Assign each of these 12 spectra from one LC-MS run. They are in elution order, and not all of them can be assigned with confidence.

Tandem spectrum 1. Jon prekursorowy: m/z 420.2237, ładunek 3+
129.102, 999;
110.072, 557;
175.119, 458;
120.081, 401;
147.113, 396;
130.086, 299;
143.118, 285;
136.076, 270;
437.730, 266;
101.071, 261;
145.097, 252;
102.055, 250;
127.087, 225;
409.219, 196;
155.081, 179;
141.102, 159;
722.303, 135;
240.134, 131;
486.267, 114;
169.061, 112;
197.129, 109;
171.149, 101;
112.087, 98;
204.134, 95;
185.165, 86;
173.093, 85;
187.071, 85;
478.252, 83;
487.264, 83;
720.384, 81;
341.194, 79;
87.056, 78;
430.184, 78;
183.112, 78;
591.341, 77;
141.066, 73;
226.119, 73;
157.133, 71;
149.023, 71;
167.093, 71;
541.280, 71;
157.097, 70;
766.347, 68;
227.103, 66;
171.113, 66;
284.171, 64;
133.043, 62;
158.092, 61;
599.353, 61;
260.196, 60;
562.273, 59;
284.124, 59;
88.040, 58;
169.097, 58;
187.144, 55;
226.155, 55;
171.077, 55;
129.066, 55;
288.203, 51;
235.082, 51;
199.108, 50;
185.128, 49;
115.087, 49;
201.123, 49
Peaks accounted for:
y1+ +K	147.113
y2+ +H[Carbamidomethyl]	341.194
y3+ +H	478.252
y4+ +L	591.341
y5+ +E	720.384
y6++ +P	409.219
y7++ +G	437.730
y8++ +V	487.264
b2+ +EG	187.071
y1-H2O+	129.102
y1-NH3+	130.086
b2-H2O+	169.061
a1+	102.055
GPE internal	284.124
Imm-H	110.072
Peptide call: EGVVGPELHH[Carbamidomethyl]K [40%]; alternatively EGVVGPELH[Carbamidomethyl]HK [35%]
The site of the modification is ambiguous.

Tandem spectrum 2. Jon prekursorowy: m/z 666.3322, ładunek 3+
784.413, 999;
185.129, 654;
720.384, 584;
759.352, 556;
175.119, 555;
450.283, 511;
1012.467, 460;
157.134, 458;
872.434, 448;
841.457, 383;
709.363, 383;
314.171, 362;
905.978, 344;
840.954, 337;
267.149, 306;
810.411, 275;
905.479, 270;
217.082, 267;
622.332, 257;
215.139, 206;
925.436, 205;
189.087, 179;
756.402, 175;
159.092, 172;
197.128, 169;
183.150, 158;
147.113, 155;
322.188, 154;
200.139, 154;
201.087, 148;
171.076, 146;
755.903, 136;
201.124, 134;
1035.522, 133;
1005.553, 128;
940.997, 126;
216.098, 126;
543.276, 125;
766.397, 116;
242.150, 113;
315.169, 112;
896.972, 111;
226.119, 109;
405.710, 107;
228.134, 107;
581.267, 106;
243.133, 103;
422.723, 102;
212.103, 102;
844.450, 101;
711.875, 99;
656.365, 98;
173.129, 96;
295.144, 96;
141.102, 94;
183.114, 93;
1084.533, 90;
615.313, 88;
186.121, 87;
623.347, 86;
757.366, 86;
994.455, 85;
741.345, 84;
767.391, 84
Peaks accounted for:
y1+ +K	147.113
y3+ +FR	450.283
y5+ +GD	622.332
y6+ +S	709.363
y7+ +T	810.411
y7++	405.710
y8+ +D	925.436
y9+ +S	1012.467
b2+ +TD	217.082
b6+	759.352
b7+ +I	872.434
y9-H2O+	994.455
b6-H2O+	741.345
a2+	189.087
DLEK[Carbamidomethyl] internal	543.276
Peptide call: TDLEK[Carbamidomethyl]DIISDTSGDFRK [50%]; alternatively TDLE[Carbamidomethyl]KDIISDTSGDFRK [10%]; alternatively [Carbamidomethyl]-TDLEKDIISDTSGDFRK [5%]; alternatively TDLEKD[Carbamidomethyl]IISDTSGDFRK [5%]
The site of the modification is ambiguous.

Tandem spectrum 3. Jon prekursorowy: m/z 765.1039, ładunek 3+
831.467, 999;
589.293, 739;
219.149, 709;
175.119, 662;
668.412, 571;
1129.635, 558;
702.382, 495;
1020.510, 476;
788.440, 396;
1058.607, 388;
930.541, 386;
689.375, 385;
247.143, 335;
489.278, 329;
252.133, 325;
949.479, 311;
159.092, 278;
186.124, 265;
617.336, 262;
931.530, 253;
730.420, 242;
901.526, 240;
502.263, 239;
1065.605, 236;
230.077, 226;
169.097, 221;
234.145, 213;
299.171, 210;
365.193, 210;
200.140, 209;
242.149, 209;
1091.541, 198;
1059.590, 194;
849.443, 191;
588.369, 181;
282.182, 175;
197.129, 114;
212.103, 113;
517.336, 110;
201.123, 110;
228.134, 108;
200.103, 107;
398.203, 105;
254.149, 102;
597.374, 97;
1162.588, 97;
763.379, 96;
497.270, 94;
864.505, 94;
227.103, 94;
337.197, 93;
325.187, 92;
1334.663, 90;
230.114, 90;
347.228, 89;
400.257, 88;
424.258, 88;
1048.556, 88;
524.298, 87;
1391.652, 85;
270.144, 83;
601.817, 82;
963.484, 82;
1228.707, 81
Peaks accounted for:
y1+ +R	175.119
y4+ +SVQ	489.278
y5+ +Q	617.336
y6+ +L	730.420
y7+ +T	831.467
y8+ +V	930.541
y9+ +Q	1058.607
y10+ +A	1129.635
y11+ +V	1228.707
b6+	597.374
b7+ +A	668.412
b11+	1065.605
b2-NH3+	282.182
b11-H2O++	524.298
AGV internal	228.134
VAA internal	242.149
PAT-H2O internal	252.133
PAT internal	270.144
QVA internal	299.171
PATQ internal	398.203
PATQV internal	497.270
Peptide call: [Carbamidomethyl]-LKAGVAAPATQVAQVTLQSVQR [55%]; alternatively LK[Carbamidomethyl]AGVAAPATQVAQVTLQSVQR [10%]
The site of the modification is ambiguous.

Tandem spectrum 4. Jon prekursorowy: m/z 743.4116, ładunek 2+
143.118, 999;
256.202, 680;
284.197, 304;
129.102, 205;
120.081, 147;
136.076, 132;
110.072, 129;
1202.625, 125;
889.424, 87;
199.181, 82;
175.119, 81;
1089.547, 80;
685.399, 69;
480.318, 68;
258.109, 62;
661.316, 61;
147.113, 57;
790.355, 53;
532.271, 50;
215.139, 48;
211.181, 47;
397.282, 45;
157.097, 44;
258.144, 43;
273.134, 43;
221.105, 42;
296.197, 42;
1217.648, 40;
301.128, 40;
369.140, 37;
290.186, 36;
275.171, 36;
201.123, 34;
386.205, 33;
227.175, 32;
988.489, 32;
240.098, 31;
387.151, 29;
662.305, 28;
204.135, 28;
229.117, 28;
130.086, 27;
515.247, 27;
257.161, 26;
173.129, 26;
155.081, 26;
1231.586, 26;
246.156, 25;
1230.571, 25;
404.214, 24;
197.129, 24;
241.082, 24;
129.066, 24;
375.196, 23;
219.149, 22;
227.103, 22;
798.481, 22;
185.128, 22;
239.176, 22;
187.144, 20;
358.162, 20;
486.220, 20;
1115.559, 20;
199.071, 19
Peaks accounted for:
y1+ +K	147.113
y2+ +Q	275.171
y3+ +E	404.214
y4+ +Q	532.271
y5+ +E	661.316
y6+ +E	790.355
y7+ +V	889.424
y8+ +V	988.489
y9+ +T	1089.547
y10+ +I	1202.625
b2+ +[Carbamidomethyl]-II	284.197
b3+ +I	397.282
y1-H2O+	129.102
y1-NH3+	130.086
y2-H2O+	257.161
y2-NH3+	258.144
y3-H2O+	386.205
y4-NH3+	515.247
b4-H2O+	480.318
a1+	143.118
a2+	256.202
TV-CO internal	173.129
IT-CO internal	187.144
IT-H2O internal	197.129
II-CO internal	199.181
TV internal	201.123
IT internal	215.139
II internal	227.175
VE internal	229.117
EQ-H2O internal	240.098
EQ internal	258.109
VEE internal	358.162
EEQ-H2O internal	369.140
EEQ internal	387.151
VEEQ internal	486.220
Peptide call: [Carbamidomethyl]-IIITVVEEQEQK [70%]

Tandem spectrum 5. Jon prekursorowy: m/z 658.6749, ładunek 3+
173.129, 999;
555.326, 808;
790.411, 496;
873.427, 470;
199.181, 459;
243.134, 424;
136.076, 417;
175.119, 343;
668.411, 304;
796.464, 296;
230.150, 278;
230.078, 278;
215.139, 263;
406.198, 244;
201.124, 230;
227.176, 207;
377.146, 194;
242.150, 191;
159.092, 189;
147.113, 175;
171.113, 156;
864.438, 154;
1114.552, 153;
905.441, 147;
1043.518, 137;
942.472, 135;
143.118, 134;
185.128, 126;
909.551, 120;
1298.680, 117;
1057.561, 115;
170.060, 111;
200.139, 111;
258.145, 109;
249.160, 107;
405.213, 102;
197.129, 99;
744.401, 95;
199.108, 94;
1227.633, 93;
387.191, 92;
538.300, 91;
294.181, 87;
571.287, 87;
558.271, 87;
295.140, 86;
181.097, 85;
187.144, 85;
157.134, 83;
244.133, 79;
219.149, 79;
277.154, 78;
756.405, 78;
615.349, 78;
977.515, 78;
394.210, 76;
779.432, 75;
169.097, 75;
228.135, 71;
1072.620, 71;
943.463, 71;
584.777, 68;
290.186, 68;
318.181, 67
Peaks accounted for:
y1+ +K	147.113
y5+	571.287
y6+ +K[Carbamidomethyl]	756.405
y8+ +GE	942.472
y9+ +T	1043.518
y10+ +A	1114.552
y11+ +L	1227.633
y12+ +A	1298.680
b2+ +TV	201.124
b17-H2O++	905.441
a2+	173.129
FVA internal	318.181
DNF internal	377.146
Imm-Y	136.076
Peptide call: TVDNFVALATGEK[Carbamidomethyl]GFGYK [70%]

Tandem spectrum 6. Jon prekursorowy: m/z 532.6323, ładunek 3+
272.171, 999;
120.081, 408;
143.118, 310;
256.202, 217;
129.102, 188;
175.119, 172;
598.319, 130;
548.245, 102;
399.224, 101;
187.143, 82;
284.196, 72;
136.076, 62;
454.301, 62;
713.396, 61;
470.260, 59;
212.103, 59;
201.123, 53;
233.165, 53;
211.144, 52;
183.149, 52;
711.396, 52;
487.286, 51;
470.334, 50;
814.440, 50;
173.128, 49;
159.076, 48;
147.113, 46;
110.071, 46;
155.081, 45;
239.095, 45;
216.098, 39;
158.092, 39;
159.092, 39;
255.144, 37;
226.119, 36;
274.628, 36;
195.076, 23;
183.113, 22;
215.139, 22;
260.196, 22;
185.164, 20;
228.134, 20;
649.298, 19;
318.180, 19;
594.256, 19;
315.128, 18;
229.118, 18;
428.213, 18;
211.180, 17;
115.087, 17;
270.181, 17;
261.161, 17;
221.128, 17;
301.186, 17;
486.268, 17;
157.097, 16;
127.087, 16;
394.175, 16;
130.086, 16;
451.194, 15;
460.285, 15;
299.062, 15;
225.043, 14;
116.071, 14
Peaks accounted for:
y1+ +R	175.119
y2+ +P	272.171
y4+ +VD	486.268
y7+ +GGI	713.396
y8+ +T	814.440
b2+ +[Carbamidomethyl]-LL	284.196
b3+ +D	399.224
b4+ +A	470.260
b5+ +Q	598.319
b6+ +L	711.396
y1-NH3+	158.092
y2-NH3+	255.144
a1+	143.118
a2+	256.202
TG internal	159.076
LD-CO internal	201.123
TGG internal	216.098
GGI internal	228.134
LD internal	229.118
GIV internal	270.181
DAQ internal	315.128
LDAQ internal	428.213
Peptide call: [Carbamidomethyl]-LLDAQLATGGIVDPR [75%]

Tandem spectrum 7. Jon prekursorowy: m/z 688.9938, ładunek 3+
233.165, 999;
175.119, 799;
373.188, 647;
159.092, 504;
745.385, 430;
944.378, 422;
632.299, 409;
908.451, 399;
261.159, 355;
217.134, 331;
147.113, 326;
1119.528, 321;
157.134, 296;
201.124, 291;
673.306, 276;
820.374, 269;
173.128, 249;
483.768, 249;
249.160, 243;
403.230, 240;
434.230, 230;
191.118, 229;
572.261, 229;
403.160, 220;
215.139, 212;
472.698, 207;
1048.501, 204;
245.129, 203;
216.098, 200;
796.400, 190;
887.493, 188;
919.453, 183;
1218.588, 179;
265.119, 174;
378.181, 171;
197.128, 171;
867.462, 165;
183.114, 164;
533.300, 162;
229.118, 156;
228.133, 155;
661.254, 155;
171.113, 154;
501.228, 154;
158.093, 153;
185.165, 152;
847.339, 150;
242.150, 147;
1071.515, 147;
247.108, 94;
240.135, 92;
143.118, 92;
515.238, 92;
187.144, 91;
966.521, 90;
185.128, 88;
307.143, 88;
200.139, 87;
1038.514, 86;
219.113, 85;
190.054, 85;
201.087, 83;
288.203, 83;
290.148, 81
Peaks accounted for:
y1+ +K	147.113
y2+ +C[Carbamidomethyl]	307.143
y4+ +GH	501.228
y5+ +C[Carbamidomethyl]	661.254
y6+ +W	847.339
y7+ +P	944.378
y7++	472.698
b1+ +[Acetyl]-K	171.113
b7+	887.493
a1+	143.118
Imm-W	159.092
Peptide call: [Acetyl]-KDVLIEFYAPWC[Carbamidomethyl]GHC[Carbamidomethyl]K [85%]
Theoretical neutral mass: 2063.9597 Da
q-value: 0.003
Residues whose order the peaks leave open: D2-F7, Y8-A9, G13-H14

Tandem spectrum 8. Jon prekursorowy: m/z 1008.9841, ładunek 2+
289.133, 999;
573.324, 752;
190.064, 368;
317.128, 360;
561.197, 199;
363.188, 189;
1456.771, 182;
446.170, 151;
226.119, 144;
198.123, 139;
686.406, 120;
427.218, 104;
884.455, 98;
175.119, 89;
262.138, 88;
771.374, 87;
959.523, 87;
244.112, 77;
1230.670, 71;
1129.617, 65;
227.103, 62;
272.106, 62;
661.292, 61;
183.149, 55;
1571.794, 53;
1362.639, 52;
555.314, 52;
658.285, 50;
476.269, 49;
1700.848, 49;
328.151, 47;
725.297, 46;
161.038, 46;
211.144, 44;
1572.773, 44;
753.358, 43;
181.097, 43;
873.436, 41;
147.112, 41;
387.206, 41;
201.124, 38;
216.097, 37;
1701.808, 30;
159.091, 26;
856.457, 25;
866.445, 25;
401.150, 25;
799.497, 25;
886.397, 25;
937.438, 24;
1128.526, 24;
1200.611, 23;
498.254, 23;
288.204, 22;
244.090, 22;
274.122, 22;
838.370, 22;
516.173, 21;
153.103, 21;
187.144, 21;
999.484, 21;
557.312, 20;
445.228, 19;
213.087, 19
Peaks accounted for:
y1+ +K	147.112
y2+ +D	262.138
y3+ +T	363.188
y4+ +L	476.269
y5+ +P	573.324
y6+ +L	686.406
y7+ +L	799.497
y8+ +C[Carbamidomethyl]	959.523
y10+ +GL	1129.617
y11+ +T	1230.670
y13+ +PE	1456.771
y14+ +D	1571.794
y15+ +E	1700.848
b2+ +[Carbamidomethyl]-C[Carbamidomethyl]V	317.128
b3+ +E	446.170
b4+ +D	561.197
y5-H2O+	555.314
a1+	190.064
a2+	289.133
LP-CO internal	183.149
LP internal	211.144
DP internal	213.087
PE internal	227.103
LC[Carbamidomethyl] internal	274.122
PET internal	328.151
LC[Carbamidomethyl]L internal	387.206
PLTD internal	427.218
PETGL internal	498.254
PETGLC[Carbamidomethyl] internal	658.285
Peptide call: [Carbamidomethyl]-C[Carbamidomethyl]VEDPETGLC[Carbamidomethyl]LLPLTDK [65%]

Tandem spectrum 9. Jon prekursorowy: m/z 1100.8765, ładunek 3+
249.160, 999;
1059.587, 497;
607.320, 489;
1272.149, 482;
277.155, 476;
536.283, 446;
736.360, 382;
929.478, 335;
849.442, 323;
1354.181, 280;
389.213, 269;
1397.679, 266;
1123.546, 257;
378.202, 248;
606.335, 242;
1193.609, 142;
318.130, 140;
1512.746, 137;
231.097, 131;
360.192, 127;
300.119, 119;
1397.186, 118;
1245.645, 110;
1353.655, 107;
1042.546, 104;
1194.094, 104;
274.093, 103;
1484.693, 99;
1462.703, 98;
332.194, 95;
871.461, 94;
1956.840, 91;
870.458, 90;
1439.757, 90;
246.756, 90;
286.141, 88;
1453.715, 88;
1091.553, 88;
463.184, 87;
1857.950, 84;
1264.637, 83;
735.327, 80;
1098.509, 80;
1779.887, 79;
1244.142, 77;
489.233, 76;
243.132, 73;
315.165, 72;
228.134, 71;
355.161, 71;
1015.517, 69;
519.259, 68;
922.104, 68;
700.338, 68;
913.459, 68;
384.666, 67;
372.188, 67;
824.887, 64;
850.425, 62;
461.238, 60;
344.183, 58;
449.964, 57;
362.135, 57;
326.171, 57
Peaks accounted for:
y3+ +NAK	332.194
y4+ +G	389.213
y5+ +F	536.283
y6+ +A	607.320
y7+ +E	736.360
y8+ +L	849.442
y10+ +PL	1059.587
y12+ +AN[Deamidated]	1245.645
y17+	1857.950
y17++	929.478
y22++	1193.609
y23++ +T	1244.142
y25++ +YG	1354.181
y26++ +S	1397.679
y28++ +TE	1512.746
b2+ +YL	277.155
b3+ +T	378.202
y3-NH3+	315.165
y4-NH3+	372.188
y5-NH3+	519.259
y10-NH3+	1042.546
y27-NH3++	1453.715
b3-H2O+	360.192
b4-H2O+	489.233
a2+	249.160
TE internal	231.097
LE internal	243.132
TES-H2O internal	300.119
TES internal	318.130
N[Deamidated]PL internal	326.171
LTE internal	344.183
LEAF internal	461.238
Peptide call: YLTESYGTGQDIDDRIVEAN[Deamidated]PLLEAFGNAK [95%]
Theoretical neutral mass: 3299.5834 Da
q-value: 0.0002
Source protein: Unconventional myosin-VI (MYO6, Q9UM54)
Position in protein: 167-196
Residues whose order the peaks leave open: Y1-L2, Y6-G7, G9-D13, D14-E18, A19-N20, P21-L22, N28-K30

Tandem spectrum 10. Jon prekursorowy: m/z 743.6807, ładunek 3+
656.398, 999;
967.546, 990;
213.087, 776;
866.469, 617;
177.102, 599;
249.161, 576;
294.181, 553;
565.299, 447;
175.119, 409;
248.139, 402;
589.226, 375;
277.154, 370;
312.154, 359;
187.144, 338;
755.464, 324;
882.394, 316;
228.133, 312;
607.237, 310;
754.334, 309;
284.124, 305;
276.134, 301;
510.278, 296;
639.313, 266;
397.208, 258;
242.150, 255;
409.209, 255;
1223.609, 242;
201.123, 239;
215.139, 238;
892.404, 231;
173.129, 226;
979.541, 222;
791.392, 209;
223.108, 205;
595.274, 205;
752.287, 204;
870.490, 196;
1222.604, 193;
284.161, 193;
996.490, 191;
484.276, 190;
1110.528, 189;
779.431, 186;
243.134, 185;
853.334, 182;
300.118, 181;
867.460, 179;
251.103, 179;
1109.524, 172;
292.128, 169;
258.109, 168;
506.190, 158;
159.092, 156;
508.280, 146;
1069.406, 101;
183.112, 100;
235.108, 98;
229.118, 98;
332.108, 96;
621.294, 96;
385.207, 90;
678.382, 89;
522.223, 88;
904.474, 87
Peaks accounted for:
y2+ +FK	294.181
y3+ +D	409.209
y4+ +V	508.280
y5+ +G	565.299
y6+ +I	678.382
y7+ +T	779.431
y8+ +S	866.469
y9+ +I	979.541
b2+ +[Carbamidomethyl]-FA	276.134
b4+ +DD	506.190
b5+ +T	607.237
y2-NH3+	277.154
b5-H2O+	589.226
b6-H2O+	752.287
b7-H2O+	853.334
b9-H2O+	1069.406
a1+	177.102
a2+	248.139
DDT internal	332.108
IGVD internal	385.207
Peptide call: [Carbamidomethyl]-FADDTYTESYISTIGVDFK [70%]

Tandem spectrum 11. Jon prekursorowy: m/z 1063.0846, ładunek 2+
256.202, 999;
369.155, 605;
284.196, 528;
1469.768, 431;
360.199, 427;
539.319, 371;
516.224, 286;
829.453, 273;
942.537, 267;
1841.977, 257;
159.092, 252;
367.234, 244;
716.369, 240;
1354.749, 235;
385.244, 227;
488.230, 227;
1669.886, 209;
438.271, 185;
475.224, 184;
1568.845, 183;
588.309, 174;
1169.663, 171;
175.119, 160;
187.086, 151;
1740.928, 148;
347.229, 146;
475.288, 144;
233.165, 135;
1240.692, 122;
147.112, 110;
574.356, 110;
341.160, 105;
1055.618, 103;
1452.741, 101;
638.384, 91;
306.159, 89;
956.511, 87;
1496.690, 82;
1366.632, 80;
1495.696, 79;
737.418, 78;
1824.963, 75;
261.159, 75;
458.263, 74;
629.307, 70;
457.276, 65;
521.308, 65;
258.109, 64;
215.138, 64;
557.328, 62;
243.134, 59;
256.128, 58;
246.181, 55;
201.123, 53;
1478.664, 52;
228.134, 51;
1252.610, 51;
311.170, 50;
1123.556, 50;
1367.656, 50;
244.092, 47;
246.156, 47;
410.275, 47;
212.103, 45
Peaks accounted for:
y1+ +R	175.119
y2+ +A	246.156
y3+ +N	360.199
y4+ +D	475.224
y5+ +I	588.309
y6+ +Q	716.369
y7+ +L	829.453
y8+ +L	942.537
y9+ +I	1055.618
y10+ +N	1169.663
y11+ +A	1240.692
y12+ +N	1354.749
y13+ +D	1469.768
y14+ +V	1568.845
y15+ +T	1669.886
y16+ +A	1740.928
y17+ +T	1841.977
b2+ +[Carbamidomethyl]-IL	284.196
b3+ +T	385.244
b5+ +AT	557.328
b9+	956.511
y13-NH3+	1452.741
b3-H2O+	367.234
b4-H2O+	438.271
b5-H2O+	539.319
b6-H2O+	638.384
a2+	256.202
TV internal	201.123
LT internal	215.138
NI internal	228.134
Peptide call: [Carbamidomethyl]-ILTATVDNANILLQIDNAR [65%]

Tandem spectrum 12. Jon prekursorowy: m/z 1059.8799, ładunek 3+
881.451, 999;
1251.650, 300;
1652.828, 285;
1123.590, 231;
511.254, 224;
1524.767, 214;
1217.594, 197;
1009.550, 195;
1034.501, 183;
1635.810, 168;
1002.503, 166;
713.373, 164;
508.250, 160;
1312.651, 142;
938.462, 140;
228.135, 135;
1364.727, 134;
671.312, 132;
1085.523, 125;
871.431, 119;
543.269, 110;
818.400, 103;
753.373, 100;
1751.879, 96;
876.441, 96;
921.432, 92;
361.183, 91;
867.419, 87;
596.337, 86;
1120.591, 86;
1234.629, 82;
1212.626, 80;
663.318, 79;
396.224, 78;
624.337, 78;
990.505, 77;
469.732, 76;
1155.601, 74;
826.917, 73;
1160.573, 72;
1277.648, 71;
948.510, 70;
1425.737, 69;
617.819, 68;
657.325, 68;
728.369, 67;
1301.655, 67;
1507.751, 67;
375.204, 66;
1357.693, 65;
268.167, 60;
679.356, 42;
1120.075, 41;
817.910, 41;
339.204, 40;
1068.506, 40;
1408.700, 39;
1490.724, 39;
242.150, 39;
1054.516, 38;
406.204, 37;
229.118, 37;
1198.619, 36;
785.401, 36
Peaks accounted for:
y3+ +ADR	361.183
y4+ +F	508.250
y5+ +Y	671.312
y7+ +PL	881.451
y8+ +K	1009.550
y9+ +N	1123.590
y10+ +Q	1251.650
y11+ +I	1364.727
y12+ +C[Carbamidomethyl]	1524.767
y13+ +Q	1652.828
y13++	826.917
y14+ +V	1751.879
y14++	876.441
b2+ +EV	229.118
b12++	657.325
y10-NH3+	1234.629
y10-NH3++	617.819
y13-H2O++	817.910
y13-NH3++	818.400
b3-H2O+	339.204
b4-H2O+	396.224
b5-H2O+	511.254
b6-H2O+	624.337
b7-H2O+	753.373
b8-H2O+	867.419
b9-H2O+	938.462
b9-H2O++	469.732
b10-H2O+	1085.523
b10-H2O++	543.269
b11-H2O+	1198.619
b13-H2O+	1408.700
b14-H2O+	1507.751
b15-H2O+	1635.810
VQ internal	228.135
IQ internal	242.150
Peptide call: EVKGDLENAFLN[Ammonia-loss]LVQC[Carbamidomethyl]IQNKPLYFADR [40%]; alternatively EVKGDLEN[Ammonia-loss]AFLNLVQC[Carbamidomethyl]IQNKPLYFADR [30%]
The site of the modification is ambiguous.

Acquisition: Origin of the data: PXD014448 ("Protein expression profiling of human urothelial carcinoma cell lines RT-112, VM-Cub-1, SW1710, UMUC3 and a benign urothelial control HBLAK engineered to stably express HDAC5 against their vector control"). The sample is from Homo sapiens. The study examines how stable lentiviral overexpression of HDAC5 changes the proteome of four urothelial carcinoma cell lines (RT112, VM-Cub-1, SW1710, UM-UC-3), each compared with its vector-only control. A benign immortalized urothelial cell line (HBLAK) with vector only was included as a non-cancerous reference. Digest: trypsin. The peptide ions were fragmented by HCD; the mass spectrometer was Q Exactive.